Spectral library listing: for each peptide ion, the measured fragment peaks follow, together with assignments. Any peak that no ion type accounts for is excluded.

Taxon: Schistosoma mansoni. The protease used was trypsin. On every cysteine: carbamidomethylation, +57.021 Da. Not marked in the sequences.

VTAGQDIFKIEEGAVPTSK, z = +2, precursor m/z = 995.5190
- 147.113/172 y1
- 173.128/79 a2
- 183.113/126 b2-H2O
- 201.123/188 b2
- 216.134/92 y2-H2O
- 234.145/345 y2
- 254.149/94 b3-H2O
- 301.113/106 internal-GQD
- 311.171/95 b4-H2O
- 329.181/448 b4
- 335.194/145 y3
- 372.150/138 internal-AGQD
- 414.234/183 y4-H2O
- 432.244/999 y4
- 440.215/74 b5-NH3
- 572.266/105 b6
- 1030.539/73 y10
- 1305.704/148 y12
Estimated confidence: probable

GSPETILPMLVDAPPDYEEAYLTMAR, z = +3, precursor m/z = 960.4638
- 213.086/21 internal-PD
- 227.103/81 internal-PE
- 229.101/101 internal-PM
- 246.156/20 y2
- 277.154/27 internal-YL
- 310.139/172 internal-PPD
- 328.150/51 internal-PET
- 342.186/112 internal-LPM
- 454.191/31 b5-H2O
- 478.244/44 y4
- 556.281/36 internal-PMLVD
- 567.278/130 b6-H2O
- 585.288/27 b6
- 591.330/63 y5
- 602.246/39 internal-PPDYE
- 680.360/88 b7-H2O
- 698.373/30 b7
- 754.390/111 y6
- 825.431/185 y7
- 954.470/129 y8
- 1083.505/37 y9
- 1246.577/122 y10
- 1361.603/79 y11
- 1458.660/459 y12
- 1555.706/999 y13
- 1626.733/188 y14
Estimated confidence: confident

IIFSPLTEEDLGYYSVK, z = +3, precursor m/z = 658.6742
- 136.075/352 imm. Y
- 147.113/145 y1
- 183.149/165 internal-PL-CO
- 185.092/22 internal-SP
- 193.097/52 internal-GY-CO
- 199.180/529 a2
- 203.102/68 internal-TE-CO
- 211.144/105 internal-PL
- 213.087/43 internal-TE-H2O
- 221.092/54 internal-GY
- 227.066/32 internal-ED-H2O
- 227.175/217 b2
- 231.098/89 internal-TE
- 235.108/41 internal-FS
- 245.077/21 internal-ED
- 246.181/63 y2
- 251.102/28 internal-YS
- 280.166/33 internal-SPL-H2O
- 286.140/21 internal-DLG
- 294.181/139 internal-PLT-H2O
- 298.176/61 internal-SPL
- 312.192/66 internal-PLT
- 314.151/23 internal-FSP-H2O
- 332.162/24 internal-FSP
- 333.213/234 y3
- 348.191/21 internal-IFS
- 360.140/22 internal-TEE
- 374.244/45 b3
- 384.156/38 internal-GYY
- 441.235/37 internal-PLTE
- 443.266/20 b4-H2O
- 461.276/95 b4
- 471.188/34 internal-GYYS
- 475.168/46 internal-TEED
- 478.265/23 y4-H2O
- 496.276/280 y4
- 540.318/25 b5-H2O
- 558.329/87 b5
- 570.281/25 internal-PLTEE
- 671.412/27 b6
- 685.303/234 internal-PLTEED
- 716.360/999 y6
- 754.446/30 b7-H2O
- 829.444/215 y7
- 944.470/243 y8
- 1055.507/76 y9-H2O
- 1073.515/114 y9
- 1202.553/108 y10
- 1303.600/143 y11
Estimated confidence: confident